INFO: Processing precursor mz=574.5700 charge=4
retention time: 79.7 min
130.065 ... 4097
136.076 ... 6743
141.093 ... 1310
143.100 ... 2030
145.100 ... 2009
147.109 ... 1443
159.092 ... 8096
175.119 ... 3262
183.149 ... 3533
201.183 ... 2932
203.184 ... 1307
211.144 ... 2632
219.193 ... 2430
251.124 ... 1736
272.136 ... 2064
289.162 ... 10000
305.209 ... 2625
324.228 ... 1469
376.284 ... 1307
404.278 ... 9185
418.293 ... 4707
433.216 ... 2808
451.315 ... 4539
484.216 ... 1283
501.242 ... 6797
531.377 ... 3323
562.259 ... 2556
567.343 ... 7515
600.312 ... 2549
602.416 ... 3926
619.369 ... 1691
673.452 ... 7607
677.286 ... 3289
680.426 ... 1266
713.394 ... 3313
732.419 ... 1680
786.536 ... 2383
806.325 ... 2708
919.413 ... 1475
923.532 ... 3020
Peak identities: 136.076 (Y immonium) | 159.092 (W immonium) | 175.119 (y(1)) | 183.149 (int(PL-CO)) | 211.144 (int(PL)) | 251.124 (y(4)^2+) | 272.136 (y(2)-NH3) | 289.162 (y(2)) | 324.228 (int(PLL)) | 376.284 (a(1)) | 404.278 (b(1)) | 484.216 (y(4)-NH3) | 501.242 (y(4)) | 567.343 (b(2)) | 600.312 (y(5)) | 680.426 (b(3)) | 713.394 (y(6)) | 923.532 (y(8))
Match: [iTRAQ8plex]-VYIGSFWSQPLLVPDNR
Probability: 90%
Molecular formula: C101[13C]7H163N26[15N]O28; Theoretical neutral mass: 2294.2366 Da; Explained intensity: 55%; Bonds covered: 9 of 16; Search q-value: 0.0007; Source protein: EH domain-containing protein 2 (EHD2, Q9NZN4); Taxon: Homo sapiens; Measured neutral mass: 2294.251 Da

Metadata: This sample is of Homo sapiens origin. Recorded for this sample: material: uterosacral ligament connective tissue. Digestion: trypsin. The experiment used Q Exactive as its mass spectrometer.